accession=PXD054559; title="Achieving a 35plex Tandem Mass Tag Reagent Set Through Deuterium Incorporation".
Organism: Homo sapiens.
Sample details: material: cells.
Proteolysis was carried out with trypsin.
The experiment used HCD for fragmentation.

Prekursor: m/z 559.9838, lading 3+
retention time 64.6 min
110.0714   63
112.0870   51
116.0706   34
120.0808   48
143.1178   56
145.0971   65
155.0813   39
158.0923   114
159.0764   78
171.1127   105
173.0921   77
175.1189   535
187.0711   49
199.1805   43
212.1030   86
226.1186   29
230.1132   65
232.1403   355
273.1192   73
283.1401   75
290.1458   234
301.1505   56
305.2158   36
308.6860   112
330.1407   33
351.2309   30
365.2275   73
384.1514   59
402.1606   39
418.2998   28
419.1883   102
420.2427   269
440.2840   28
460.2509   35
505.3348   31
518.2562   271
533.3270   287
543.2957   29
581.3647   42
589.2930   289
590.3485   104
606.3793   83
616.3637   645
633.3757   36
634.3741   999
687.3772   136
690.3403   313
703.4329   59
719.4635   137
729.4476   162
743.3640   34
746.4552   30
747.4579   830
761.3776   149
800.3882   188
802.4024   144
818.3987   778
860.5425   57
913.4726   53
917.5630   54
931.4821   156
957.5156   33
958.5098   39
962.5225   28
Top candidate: (+304.21)-DLTLLGATAVEDR - 99%
Calculated mass: 1676.9270 Da | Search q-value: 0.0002 | Organism: Homo sapiens | Precursor neutral mass: 1676.930 Da | Order not shown by the fragments: none
What each peak is: 175.1189 (y1 +R), 290.1458 (y2 +D), 419.1883 (y3 +E), 518.2562 (y4 +V), 589.2930 (y5 +A), 690.3403 (y6 +T), 761.3776 (y7 +A), 818.3987 (y8 +G), 931.4821 (y9 +L), 420.2427 (b1 +(+304.21)-D), 533.3270 (b2 +L), 634.3741 (b3 +T), 747.4579 (b4 +L), 860.5425 (b5 +L), 917.5630 (b6 +G), 158.0923 (y1-17), 273.1192 (y2-17), 402.1606 (y3-17), 743.3640 (y7-18), 800.3882 (y8-18), 913.4726 (y9-18), 616.3637 (b3-18), 729.4476 (b4-18), 505.3348 (a2), 606.3793 (a3), 719.4635 (a4), 143.1178 (internal LG-28), 145.0971 (internal AT-28), 155.0813 (internal AT-18), 171.1127 (internal LG), 173.0921 (internal AT), 212.1030 (internal GAT-18), 230.1132 (internal GAT), 301.1505 (internal GATA), 112.0870 (imm(R-17)), 305.2158 (intact tag)